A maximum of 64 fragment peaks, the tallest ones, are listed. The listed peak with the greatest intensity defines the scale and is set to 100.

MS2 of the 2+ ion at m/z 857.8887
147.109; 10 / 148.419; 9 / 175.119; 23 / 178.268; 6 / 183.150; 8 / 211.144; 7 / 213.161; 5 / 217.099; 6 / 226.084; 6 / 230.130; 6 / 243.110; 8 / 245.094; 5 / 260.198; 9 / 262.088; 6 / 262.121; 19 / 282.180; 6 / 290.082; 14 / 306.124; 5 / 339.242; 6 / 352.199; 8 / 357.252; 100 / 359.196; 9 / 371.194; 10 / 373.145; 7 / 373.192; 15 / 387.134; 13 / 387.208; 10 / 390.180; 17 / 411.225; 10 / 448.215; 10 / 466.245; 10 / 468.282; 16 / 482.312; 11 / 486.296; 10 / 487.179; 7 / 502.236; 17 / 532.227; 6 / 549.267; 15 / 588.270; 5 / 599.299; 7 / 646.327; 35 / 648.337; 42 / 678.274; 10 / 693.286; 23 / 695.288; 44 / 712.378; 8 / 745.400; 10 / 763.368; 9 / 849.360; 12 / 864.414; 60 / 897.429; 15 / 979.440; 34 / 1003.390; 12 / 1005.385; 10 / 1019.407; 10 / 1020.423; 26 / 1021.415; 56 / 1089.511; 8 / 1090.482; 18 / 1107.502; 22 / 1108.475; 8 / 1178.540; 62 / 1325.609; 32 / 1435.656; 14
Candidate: FNQFAQDTDVTGSER (99%)
Modifications: none; Formula: C72H107N21O28; Theoretical neutral mass: 1713.7594 Da; Error: +2.0 ppm; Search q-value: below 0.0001; Neutral mass: 1713.763 Da; Order taken from the database: F1-N2, G12-E14
Matched peaks: 175.119 -> y1; 245.094 -> b2-NH3; 262.121 -> b2; 390.180 -> b3; 448.215 -> y4; 549.267 -> y5; 648.337 -> y6; 763.368 -> y7; 864.414 -> y8; 979.440 -> y9; 1090.482 -> y10-NH3; 1107.502 -> y10; 1178.540 -> y11; 1325.609 -> y12; 1435.656 -> y13-H2O

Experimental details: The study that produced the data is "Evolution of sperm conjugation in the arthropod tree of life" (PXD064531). Conditions of this sample: organism: Cuerna striata; material: spermatostyles (pooled from several males); extract: SDS-PAGE gel slice, in-gel tryptic digest; fraction: gel slice 2. The digestion used trypsin. The experiment used Orbitrap Fusion Lumos as its mass spectrometer.